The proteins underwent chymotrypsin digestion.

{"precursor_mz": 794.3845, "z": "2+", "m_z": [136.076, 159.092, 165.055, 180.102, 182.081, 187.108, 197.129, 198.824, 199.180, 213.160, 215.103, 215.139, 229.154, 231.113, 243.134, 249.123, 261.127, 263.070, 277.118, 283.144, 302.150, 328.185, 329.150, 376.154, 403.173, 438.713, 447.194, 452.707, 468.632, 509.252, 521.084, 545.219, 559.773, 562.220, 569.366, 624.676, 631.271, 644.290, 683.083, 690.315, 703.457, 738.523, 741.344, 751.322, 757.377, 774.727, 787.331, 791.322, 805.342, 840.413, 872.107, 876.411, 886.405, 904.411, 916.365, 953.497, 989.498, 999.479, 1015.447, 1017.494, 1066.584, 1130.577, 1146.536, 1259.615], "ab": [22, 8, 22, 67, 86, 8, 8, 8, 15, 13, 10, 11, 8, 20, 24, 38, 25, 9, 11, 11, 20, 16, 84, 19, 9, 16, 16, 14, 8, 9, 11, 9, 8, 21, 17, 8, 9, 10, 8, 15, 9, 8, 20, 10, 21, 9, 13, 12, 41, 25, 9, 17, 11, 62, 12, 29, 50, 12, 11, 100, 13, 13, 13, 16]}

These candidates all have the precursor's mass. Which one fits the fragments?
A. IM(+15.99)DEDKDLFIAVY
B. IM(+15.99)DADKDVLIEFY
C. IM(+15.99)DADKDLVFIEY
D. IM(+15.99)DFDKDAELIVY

Answer: B
Matches (b and y ions) = 3 for A, 15 for B, 10 for C and 3 for D.

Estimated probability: 0.99
Identified fragments:
136.076  Imm-Y
182.081  y1
187.108  internal-DV-CO
197.129  b2-CH4SO
213.160  internal-VL
215.103  internal-DV
215.139  internal-IE-CO
243.134  internal-IE
249.123  internal-EF-CO
261.127  b2
263.070  internal-M(+15.99)D
277.118  internal-EF
328.185  internal-DVL
329.150  y2
376.154  b3
403.173  b7 2+
447.194  b4
452.707  b8 2+
509.252  b9 2+
562.220  b5
690.315  b6
741.344  b7-CH4SO
787.331  b7-H2O
805.342  b7
840.413  b8-CH4SO
876.411  a8
886.405  b8-H2O
904.411  b8
953.497  b9-CH4SO
989.498  a9
999.479  b9-H2O
1017.494  b9
1066.584  b10-CH4SO
1130.577  b10
1259.615  b11